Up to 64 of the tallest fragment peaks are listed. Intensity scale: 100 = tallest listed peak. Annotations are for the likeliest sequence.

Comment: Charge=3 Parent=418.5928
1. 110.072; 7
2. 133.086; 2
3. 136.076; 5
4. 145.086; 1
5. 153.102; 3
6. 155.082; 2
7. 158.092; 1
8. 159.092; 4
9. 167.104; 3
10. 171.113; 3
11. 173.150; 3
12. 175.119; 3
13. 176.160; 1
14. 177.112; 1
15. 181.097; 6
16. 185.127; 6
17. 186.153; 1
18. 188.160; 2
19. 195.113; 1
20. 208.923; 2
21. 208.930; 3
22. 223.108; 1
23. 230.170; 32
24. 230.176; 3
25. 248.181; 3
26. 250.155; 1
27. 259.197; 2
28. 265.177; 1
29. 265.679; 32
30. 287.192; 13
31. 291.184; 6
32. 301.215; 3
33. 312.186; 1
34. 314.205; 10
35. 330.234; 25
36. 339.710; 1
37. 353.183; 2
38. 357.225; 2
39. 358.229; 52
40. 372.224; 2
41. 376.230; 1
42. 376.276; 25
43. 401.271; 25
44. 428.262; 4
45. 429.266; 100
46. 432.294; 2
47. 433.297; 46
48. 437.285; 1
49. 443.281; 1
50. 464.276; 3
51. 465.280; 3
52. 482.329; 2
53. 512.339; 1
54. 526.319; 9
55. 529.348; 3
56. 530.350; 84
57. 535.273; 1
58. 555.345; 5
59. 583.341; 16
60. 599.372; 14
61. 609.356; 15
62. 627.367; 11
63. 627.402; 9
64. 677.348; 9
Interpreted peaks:
y1 +K(tmt) 376.276
y2 +G 433.297
y3 +P 530.350
y3^2+ 265.679
y4 +P 627.402
y4^2+ 314.205
b1 +(tmt)-G 287.192
b2 +A 358.229
b3 +A 429.266
b4 +P 526.319
b5 +T 627.367
y3-H2O 512.339
b5-H2O 609.356
a1 259.197
a2 330.234
a3 401.271
a5 599.372
int. PG 155.082
int. PP 195.113
int. TPPG 353.183
whole tag 230.170
Proposed sequence: (tmt)-GAAPTPPGK(tmt)
Assignment confidence: firm
Other candidates: none found
Modifications: a TMT 6/10/11-plex tag on the N-terminus and a TMT 6/10/11-plex tag on K9; Formula: C51[13C]8H98N12[15N]2O15; Error: +1.6 ppm; Explained intensity: 79%; Protein's organism: Homo sapiens; Neutral mass: 1252.757 Da; Order not fixed by the main ion series: none

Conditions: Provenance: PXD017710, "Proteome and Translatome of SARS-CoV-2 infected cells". The sample comes from Homo sapiens. The protease used was trypsin. Recorded with HCD fragmentation (instrument: Q Exactive HF).